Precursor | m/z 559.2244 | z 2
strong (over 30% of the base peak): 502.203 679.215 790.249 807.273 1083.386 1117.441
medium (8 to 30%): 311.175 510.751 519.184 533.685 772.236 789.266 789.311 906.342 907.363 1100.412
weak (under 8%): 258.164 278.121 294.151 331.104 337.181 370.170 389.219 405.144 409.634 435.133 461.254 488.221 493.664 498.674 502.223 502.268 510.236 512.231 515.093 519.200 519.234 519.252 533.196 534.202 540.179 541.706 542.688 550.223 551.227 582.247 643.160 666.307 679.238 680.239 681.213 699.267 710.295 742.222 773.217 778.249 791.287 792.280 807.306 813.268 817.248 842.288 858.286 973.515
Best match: NPVQC(cam)Y(ph)EK
Match confidence: near certain
Modifications: carbamidomethylation on C5 and phosphorylation on Y6
Calculated mass: 1116.4311 Da
Precursor error: +2.8 ppm
Intensity explained: 53%
Backbone bonds with an ion: 6 of 7
From protein: THO complex subunit 1 (THOC1, Q96FV9)
Position in protein: 247-254
Residues the ladder does not order: E7-K8
Peak assignments: {"519.184": "y3", "679.215": "y4", "807.273": "y5", "906.342": "y6", "502.203": "y7 2+", "311.175": "b3", "842.288": "b6", "331.104": "y4-H2O 2+", "789.266": "y5-H2O", "790.249": "y5-NH3", "510.236": "parent-H3PO4 2+", "550.223": "parent-H2O 2+", "1117.441": "parent"}

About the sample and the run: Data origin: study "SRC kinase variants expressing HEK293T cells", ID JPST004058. The biological source of the sample is Homo sapiens. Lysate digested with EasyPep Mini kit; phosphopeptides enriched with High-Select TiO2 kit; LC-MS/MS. Conditions of this sample: strain: HEK293T; material: cell lysate; extract: TiO2 phosphopeptide enrichment. Protease for the digest: trypsin.